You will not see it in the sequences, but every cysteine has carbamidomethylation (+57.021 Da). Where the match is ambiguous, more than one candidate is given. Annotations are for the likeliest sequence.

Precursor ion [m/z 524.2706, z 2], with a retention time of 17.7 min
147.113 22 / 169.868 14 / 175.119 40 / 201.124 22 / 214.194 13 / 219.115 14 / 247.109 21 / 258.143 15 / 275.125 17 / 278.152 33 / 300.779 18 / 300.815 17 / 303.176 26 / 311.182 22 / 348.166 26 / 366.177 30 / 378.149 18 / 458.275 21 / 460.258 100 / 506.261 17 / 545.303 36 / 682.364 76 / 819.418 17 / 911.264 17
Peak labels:
- 175.119: y1
- 303.176: y2
- 545.303: y4
- 682.364: y5
- 819.418: y6
- 366.177: b3
- 348.166: b3-H2O
- 201.124: a2
- 275.125: int(HH)
Top candidate: EVHHIEQR 98%
Modified residues: none | Chemical formula: C44H70N16O14 | Explained intensity: 44% | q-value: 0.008 | From protein: Peroxisomal bifunctional enzyme (Ehhadh, P07896) | Residues: 604-611 | Protein's organism: Rattus norvegicus | Observed mass: 1046.527 Da | Stretches of unproven order: E1-V2, I5-E6

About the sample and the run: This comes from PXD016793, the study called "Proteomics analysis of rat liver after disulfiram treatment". The sample derives from Rattus norvegicus. Conditions of this sample: strain: Sprague-Dawley; material: liver; treatment: none (standard diet alone); dose: 0 mg/kg body weight; medium: standard diet; time: 12 weeks. Peptides were generated by digestion with trypsin. The instrument in this experiment was Q Exactive; ions were fragmented by HCD.